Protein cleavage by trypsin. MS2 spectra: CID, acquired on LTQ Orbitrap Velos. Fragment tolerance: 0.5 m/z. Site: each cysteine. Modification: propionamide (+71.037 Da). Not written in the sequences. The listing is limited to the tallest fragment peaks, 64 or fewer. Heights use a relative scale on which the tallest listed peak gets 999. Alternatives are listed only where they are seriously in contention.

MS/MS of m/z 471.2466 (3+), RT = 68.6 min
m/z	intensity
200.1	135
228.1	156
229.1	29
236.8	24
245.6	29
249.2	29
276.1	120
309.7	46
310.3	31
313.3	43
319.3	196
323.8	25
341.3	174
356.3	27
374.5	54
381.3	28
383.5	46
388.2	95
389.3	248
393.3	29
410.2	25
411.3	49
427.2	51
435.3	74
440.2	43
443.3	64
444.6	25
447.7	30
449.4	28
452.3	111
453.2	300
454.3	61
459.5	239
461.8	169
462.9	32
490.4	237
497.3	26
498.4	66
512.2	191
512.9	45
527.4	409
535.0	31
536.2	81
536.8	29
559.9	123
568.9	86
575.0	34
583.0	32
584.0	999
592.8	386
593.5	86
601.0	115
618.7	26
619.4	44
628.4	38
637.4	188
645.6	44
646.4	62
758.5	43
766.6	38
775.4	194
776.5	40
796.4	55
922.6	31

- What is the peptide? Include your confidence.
  NLISSMEFTLTR
Reliability: very high, 99%

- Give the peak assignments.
  y2 at 276.1 | y3 at 389.3 | y4 at 490.4 | y5 at 637.4 | y5^2 at 319.3 | y7^2 at 449.4 | y9^2 at 536.2 | y10^2 at 592.8 | b2 at 228.1 | b3 at 341.3 | b6 at 646.4 | b6^2 at 323.8 | b7 at 775.4 | b7^2 at 388.2 | b8 at 922.6 | b8^2 at 461.8 | b9^2 at 512.2 | b10^2 at 568.9 | y9-18^2 at 527.4 | y10-18^2 at 584.0 | b4-18 at 410.2 | b4-17 at 411.3 | b5-18 at 497.3 | b6-18 at 628.4 | b10-18^2 at 559.9 | a2 at 200.1 | a3 at 313.3 | b7 13C at 776.5

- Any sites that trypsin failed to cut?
  None were missed.